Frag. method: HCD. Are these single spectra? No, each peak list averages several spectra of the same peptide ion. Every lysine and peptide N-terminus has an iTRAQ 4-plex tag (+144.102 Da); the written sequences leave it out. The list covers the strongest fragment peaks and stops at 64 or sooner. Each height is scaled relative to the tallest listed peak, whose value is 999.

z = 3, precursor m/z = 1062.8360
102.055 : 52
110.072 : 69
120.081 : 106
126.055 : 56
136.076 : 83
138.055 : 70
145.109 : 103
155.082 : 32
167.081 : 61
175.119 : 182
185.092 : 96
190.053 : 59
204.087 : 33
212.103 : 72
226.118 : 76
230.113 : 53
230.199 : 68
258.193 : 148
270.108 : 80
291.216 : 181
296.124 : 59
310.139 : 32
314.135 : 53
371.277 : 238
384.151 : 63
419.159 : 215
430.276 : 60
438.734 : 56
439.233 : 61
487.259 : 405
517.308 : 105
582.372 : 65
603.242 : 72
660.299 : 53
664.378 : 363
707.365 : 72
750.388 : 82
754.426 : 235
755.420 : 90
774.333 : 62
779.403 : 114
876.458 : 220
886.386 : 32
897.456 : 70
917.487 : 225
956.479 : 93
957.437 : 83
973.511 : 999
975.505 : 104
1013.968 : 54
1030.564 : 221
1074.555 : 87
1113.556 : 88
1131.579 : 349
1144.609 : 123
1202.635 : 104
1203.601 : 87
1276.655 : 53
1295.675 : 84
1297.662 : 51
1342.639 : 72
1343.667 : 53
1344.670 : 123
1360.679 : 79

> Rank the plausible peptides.
1. LLPNGDYLNMS(ph)PSEAGTAGTPPDFSAALR, strong
2. LLPNGDYLNMSPS(ph)EAGTAGTPPDFSAALR, very weak
Positional isomers that this scan does not fully resolve.

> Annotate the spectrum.
m/z 102.055: imm(E)
m/z 120.081: imm(F)
m/z 136.076: imm(Y)
m/z 145.109: tag ion
m/z 167.081: int. PS-H2O
m/z 175.119: y1
m/z 185.092: int. PS
m/z 212.103: int. PN
m/z 230.113: int. AGT
m/z 230.199: a1
m/z 258.193: b1
m/z 296.124: int. PSE-H2O
m/z 310.139: int. PPD
m/z 314.135: int. PSE
m/z 371.277: b2
m/z 384.151: int. PNGD
m/z 430.276: y4
m/z 438.734: y8 2+
m/z 439.233: y8 2+ isotope
m/z 487.259: y9 2+
m/z 517.308: y5
m/z 582.372: b4
m/z 660.299: int. PNGDYL
m/z 664.378: y6
m/z 707.365: y15-H2O 2+
m/z 754.426: b6
m/z 755.420: b6 isotope
m/z 779.403: y7
m/z 876.458: y8
m/z 917.487: b7
m/z 956.479: y9-NH3
m/z 973.511: y9
m/z 1030.564: b8
m/z 1074.555: y10
m/z 1131.579: y11
m/z 1144.609: b9
m/z 1343.667: y14-NH3
m/z 1344.670: b11-H3PO4
m/z 1360.679: y14